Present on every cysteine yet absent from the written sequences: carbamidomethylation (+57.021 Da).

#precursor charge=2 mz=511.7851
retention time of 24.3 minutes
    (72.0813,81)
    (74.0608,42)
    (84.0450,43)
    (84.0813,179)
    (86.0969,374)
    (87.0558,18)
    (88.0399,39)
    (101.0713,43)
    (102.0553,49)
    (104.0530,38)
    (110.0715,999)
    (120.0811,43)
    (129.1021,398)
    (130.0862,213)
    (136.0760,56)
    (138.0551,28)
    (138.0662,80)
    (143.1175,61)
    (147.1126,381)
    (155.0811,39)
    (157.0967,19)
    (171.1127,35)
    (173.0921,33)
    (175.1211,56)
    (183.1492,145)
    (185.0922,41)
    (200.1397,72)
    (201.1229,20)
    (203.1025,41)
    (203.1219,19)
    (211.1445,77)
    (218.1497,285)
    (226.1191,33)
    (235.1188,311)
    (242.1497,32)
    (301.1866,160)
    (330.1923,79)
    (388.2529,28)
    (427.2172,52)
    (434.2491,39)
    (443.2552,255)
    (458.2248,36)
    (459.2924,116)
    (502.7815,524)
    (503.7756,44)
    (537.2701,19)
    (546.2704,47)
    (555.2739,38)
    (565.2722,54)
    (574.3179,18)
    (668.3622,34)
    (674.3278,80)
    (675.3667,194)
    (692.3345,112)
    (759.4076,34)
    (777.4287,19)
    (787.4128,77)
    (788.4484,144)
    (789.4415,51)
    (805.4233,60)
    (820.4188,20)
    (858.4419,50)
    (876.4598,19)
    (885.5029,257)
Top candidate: HPLTDAGIAK
Posterior probability: 99%
Modified residues: none | Elemental formula: C45H75N13O14 | Calculated mass: 1021.5556 Da | Mass error: +0.0 ppm | Cleavages seen: 9 of 9 | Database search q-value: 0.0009 | Observed mass: 1021.556 Da | Order taken from the database: none
Annotated peaks: 74.06 = Imm-T, 84.08 = Imm-K-17, 86.10 = Imm-L/I, 88.04 = Imm-D, 110.07 = Imm-H, 129.10 = y1-18, 130.09 = y1-17, 143.12 = GI-28 internal, 147.11 = y1, 171.11 = GI internal, 183.15 = PL-28 internal, 200.14 = y2-18, 201.12 = y2-17, 211.14 = PL internal, 218.15 = y2, 235.12 = b2, 242.15 = AGI internal, 330.19 = b3-18, 388.25 = y4, 427.22 = PLTD internal, 434.25 = y9-18^2+, 443.26 = y9^2+, 459.29 = y5, 502.78 = precursor-18^2+, 546.27 = b5-18, 555.27 = PLTDAG internal, 574.32 = y6, 674.33 = b7-18, 675.37 = y7, 692.33 = b7, 777.43 = a8, 787.41 = b8-18, 788.45 = y8, 805.42 = b8, 858.44 = b9-18, 876.46 = b9, 885.50 = y9

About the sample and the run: Enzymatic digestion was performed using trypsin.